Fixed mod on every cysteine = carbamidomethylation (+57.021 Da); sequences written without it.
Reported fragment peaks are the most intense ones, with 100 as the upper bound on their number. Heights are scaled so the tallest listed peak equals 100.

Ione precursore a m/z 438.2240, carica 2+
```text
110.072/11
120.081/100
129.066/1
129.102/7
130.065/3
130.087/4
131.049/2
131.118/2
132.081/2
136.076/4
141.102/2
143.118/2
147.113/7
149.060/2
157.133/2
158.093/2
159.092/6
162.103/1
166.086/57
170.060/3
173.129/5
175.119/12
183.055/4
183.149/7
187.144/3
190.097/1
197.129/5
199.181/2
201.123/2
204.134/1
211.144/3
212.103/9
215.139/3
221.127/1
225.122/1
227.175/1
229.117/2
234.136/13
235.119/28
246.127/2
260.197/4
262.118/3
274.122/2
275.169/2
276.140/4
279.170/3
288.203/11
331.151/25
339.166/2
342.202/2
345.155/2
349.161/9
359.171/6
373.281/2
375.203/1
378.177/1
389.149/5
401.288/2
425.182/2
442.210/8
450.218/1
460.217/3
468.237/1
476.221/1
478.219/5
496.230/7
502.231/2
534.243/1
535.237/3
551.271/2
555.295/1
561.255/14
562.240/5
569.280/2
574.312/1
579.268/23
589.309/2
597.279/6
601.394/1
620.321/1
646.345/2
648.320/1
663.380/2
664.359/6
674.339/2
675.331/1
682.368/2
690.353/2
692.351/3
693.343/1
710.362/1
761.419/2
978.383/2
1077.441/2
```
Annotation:
110.07: Imm-H
120.08: Imm-F
166.09: y_1+
187.14: internal TL-CO
197.13: internal TL-H2O
212.10: internal PN
215.14: internal TL
235.12: b_2+
262.12: internal NF
279.17: y_2+
331.15: b_3-H2O+
349.16: b_3+
359.17: internal PNF
460.22: internal PNFT
468.24: a_4+
478.22: b_4-H2O+
496.23: b_4+
569.28: a_5+
579.27: b_5-H2O+
597.28: b_5+
682.37: a_6+
692.35: b_6-H2O+
710.36: b_6+
Sequence: HPNFTLF (fairly high, 95%)
Modified residues: none
Precursor mass error: -0.3 ppm
Intensity explained: 59%
Bond coverage: 5 of 6
Specificity: one end was not made by the enzyme
Stretches of unproven order: H1-P2

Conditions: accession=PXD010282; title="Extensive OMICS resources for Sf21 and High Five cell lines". The study covers Spodoptera frugiperda and Trichoplusia ni. The sample: strain: Sf21; material: cells; extract: tryptic peptides, high pH reversed-phase prefractionated; method: MaxQuant Andromeda peak list, HCD FTMS. Digestion protease: trypsin. The peak lists were processed by MaxQuant, which moves fragments of known charge to their 1+ m/z.